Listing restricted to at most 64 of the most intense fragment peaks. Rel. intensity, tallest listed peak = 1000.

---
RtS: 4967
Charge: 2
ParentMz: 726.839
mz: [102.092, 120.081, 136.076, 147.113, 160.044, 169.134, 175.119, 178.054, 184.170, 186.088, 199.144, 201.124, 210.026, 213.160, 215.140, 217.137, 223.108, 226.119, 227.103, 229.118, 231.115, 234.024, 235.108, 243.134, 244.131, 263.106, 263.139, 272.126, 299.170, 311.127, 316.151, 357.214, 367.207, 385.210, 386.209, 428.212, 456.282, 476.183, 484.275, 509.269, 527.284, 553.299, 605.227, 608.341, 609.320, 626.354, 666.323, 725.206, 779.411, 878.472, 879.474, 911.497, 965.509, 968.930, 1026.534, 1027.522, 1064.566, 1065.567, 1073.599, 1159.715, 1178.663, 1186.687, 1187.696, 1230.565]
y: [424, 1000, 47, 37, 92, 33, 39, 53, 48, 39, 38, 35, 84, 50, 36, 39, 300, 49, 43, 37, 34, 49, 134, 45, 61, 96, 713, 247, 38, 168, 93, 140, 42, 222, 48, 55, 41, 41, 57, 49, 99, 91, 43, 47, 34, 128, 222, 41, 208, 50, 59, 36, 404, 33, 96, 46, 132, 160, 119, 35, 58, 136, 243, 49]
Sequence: ELGQVVEC[+57.0215]SLDFG (moderate, 75%)
Peak annotations:
mz,ion
223.108,y2
243.134,b2
428.212,b4
527.284,b5
626.354,b6
1230.565,b11
509.269,b5-H2O
608.341,b6-H2O
609.320,b6-NH3
215.140,a2
299.170,internal-LGQ
316.151,internal-SLD
476.183,internal-VEC[+57.0215]S
120.081,Imm-F

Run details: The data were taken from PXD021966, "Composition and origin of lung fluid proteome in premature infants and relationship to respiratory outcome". Origin (species): Homo sapiens. Conditions of this sample: material: tracheal aspirate; clinical group: intubated premature infant with lung injury. The protein sample was treated with trypsin for digestion. Instrument and fragmentation method: Q Exactive, HCD.